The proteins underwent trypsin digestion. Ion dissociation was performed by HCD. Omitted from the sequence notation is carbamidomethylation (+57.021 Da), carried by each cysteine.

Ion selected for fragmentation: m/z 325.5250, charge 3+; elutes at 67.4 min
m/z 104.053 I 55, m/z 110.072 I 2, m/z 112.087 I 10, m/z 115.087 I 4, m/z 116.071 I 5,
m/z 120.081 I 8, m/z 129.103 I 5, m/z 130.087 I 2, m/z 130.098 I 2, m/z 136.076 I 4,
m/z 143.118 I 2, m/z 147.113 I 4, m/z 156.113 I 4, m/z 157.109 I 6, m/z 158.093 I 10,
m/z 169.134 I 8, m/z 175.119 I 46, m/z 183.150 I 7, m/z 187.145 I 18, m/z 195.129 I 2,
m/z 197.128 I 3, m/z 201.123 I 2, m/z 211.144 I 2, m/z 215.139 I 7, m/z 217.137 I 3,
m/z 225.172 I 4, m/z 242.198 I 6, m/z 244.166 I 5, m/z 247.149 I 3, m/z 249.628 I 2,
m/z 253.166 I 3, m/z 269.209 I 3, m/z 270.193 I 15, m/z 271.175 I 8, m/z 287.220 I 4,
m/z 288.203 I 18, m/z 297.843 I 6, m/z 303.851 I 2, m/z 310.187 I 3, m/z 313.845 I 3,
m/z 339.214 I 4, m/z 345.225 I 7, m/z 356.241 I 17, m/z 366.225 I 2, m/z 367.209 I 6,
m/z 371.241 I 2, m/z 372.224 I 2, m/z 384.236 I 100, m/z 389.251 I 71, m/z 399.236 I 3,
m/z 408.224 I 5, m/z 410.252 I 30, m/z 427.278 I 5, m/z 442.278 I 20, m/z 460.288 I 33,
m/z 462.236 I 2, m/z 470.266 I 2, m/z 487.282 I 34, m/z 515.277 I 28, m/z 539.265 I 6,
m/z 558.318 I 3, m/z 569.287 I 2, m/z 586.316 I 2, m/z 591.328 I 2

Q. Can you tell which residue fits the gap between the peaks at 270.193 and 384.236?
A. The observed gap, 114.043, agrees with the residue mass of asparagine (N), 114.043.

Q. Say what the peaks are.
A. 104.053 is immonium M; 112.087 is immonium R-NH3; 157.109 is y1-H2O; 158.093 is y1-NH3; 175.119 is y1; 187.145 is TL-CO internal; 195.129 is y3++; 197.128 is TL-H2O internal; 215.139 is TL internal; 242.198 is a2; 249.628 is b4-NH3++; 253.166 is b2-NH3; 270.193 is b2; 271.175 is y2-NH3; 288.203 is y2; 356.241 is a3; 366.225 is b3-H2O; 367.209 is b3-NH3; 371.241 is y3-H2O; 372.224 is y3-NH3; 384.236 is b3; 389.251 is y3; 442.278 is y4-H2O; 460.288 is y4; 487.282 is a4; 515.277 is b4; 558.318 is a5; 569.287 is b5-NH3; 586.316 is b5; 591.328 is y5

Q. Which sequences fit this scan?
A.
  RLNMATLR (confidence 0.99)

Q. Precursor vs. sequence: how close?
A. With a calculated m/z of 325.5236, the error comes to +4.1 ppm.

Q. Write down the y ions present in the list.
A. y1, y2, y3, y4 and y5.